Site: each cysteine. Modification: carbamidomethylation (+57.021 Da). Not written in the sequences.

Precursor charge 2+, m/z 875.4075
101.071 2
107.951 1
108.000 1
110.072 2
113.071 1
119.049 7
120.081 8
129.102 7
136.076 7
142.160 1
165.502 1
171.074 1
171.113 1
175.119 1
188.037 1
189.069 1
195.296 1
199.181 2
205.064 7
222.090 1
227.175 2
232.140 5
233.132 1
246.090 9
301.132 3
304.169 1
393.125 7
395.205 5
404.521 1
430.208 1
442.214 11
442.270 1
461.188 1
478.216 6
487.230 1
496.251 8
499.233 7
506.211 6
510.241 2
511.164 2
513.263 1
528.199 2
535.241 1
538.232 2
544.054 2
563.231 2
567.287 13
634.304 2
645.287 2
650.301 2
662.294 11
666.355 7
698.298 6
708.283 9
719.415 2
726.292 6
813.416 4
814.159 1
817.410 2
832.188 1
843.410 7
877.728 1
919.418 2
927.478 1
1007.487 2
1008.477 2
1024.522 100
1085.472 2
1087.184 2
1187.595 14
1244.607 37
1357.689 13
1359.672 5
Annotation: y9 1024.522, y11 1244.607, y10 1187.595, y5 567.287, y12 1357.689, b5-CH4SO 442.214, b7-CH4SO 662.294, b3 246.090, b7-H2O 708.283, imm. F 120.081, y4 496.251, imm. Y 136.076, precursor-CH4SO++ 843.410, b4 393.125, internal GM[+15.9949] 205.064, b6-CH4SO 499.233, y6 666.355, b5 506.211, b7 726.292, a7 698.298, a5 478.216, y2 232.140, y3 395.205, y7 813.416, b6 563.231, y9-NH3 1007.487, internal LG 171.113, y8 927.478, b2 189.069, y1 175.119
Call: GMGM[+15.9949]LGYPNFVATYGR
Assignment confidence: 80%
Alternatives: GM[+15.9949]GMLGYPNFVATYGR (20%)
Protein match: RNA-binding protein Musashi homolog 2 (MSI2, Q96DH6)
Protein positions: 213-228
Taxon: Homo sapiens
Precursor neutral mass: 1748.800 Da

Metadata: Origin (species): Homo sapiens. Conditions of this sample: strain: Jurkat; extract: K-GG peptide immunoprecipitation; method: SILAC triple labelling (light/medium/heavy), basic reversed-phase fractionation; fraction: basic reversed-phase fraction 7. MS2 fragmentation method: HCD.